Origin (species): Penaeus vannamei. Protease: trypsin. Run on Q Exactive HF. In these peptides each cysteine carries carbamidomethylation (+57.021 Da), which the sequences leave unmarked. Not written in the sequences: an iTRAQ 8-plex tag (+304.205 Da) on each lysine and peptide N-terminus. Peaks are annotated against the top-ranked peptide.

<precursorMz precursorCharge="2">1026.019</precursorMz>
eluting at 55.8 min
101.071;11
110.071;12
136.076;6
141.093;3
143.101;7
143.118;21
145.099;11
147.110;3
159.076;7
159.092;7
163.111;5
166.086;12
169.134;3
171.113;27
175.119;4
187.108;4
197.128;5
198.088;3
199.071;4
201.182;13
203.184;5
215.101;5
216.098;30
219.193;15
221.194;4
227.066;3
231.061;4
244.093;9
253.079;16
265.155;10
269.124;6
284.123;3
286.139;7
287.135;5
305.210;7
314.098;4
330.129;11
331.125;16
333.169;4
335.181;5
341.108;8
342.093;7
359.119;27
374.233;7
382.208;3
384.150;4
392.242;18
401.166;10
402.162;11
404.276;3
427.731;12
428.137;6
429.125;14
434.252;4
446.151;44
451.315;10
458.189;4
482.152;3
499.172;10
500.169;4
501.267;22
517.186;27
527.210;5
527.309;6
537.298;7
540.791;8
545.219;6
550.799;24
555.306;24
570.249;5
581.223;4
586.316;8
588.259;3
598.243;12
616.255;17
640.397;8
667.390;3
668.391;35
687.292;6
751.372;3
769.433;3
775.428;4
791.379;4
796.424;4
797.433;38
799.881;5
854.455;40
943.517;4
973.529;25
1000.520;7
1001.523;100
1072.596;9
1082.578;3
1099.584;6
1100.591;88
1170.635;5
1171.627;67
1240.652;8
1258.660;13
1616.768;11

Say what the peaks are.
101.071 immonium Q, 136.076 immonium Y, 143.118 VA-CO internal, 159.076 AS internal, 166.086 y1+, 171.113 VA internal, 187.108 DV-CO internal, 198.088 SQ-H2O internal, 215.101 DV internal, 216.098 SQ internal, 231.061 DD internal, 244.093 QD internal, 265.155 y2+, 269.124 ASQ-H2O internal, 286.139 DVA internal, 287.135 ASQ internal, 305.210 cleaved tag, 330.129 DDV internal, 331.125 SQD internal, 359.119 QDD internal, 392.242 b1+, 401.166 DDVA internal, 402.162 ASQD internal, 446.151 SQDD internal, 458.189 QDDV internal, 527.309 a2+, 537.298 b2-H2O+, 555.306 b2+, 640.397 a3+, 668.391 b3+, 769.433 a4+, 797.433 b4+, 854.455 b5+, 973.529 a6+, 1001.523 b6+, 1072.596 a7+, 1082.578 b7-H2O+, 1100.591 b7+, 1171.627 b8+, 1240.652 b9-H2O+, 1258.660 b9+, 1616.768 b12+

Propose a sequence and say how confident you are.
1) SYIEGFVASQDDVAVF (confidence 99%)

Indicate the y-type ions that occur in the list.
y1 and y2.

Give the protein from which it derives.
Elongation factor 1-beta (C7M84_016369, A0A3R7Q0U5), residues 24 to 39.